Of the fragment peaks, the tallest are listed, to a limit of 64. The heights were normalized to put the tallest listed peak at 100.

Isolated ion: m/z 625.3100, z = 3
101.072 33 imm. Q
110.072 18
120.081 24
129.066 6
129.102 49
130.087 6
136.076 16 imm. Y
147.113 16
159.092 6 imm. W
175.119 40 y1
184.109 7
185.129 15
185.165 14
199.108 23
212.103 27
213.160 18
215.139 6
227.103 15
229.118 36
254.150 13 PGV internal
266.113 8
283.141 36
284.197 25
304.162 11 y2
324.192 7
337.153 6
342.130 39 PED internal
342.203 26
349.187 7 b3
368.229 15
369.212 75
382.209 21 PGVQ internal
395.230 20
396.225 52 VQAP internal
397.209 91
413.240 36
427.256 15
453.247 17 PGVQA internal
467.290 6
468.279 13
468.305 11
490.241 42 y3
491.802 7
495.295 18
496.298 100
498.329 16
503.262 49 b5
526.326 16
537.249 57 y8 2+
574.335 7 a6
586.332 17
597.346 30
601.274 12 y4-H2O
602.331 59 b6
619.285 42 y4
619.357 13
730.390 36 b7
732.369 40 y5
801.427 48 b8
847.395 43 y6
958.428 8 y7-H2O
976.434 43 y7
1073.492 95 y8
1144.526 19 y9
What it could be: {"KGYPGVQAPEDLEWER": 0.99}
PTMs: none | Formula: C84H124N22O27 | Precursor mass error: +4.0 ppm | Explained intensity: 49% | Bonds covered: 12 of 15 | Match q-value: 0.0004 | Protein match: Secretogranin-1 (CHGB, P05060) | Precursor neutral mass: 1872.908 Da | Specificity: one end was not made by the enzyme

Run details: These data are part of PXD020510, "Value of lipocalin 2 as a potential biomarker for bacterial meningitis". This one is from Homo sapiens. Sample conditions: material: cerebrospinal fluid. The proteins underwent trypsin digestion. Which instrument? Q Exactive HF.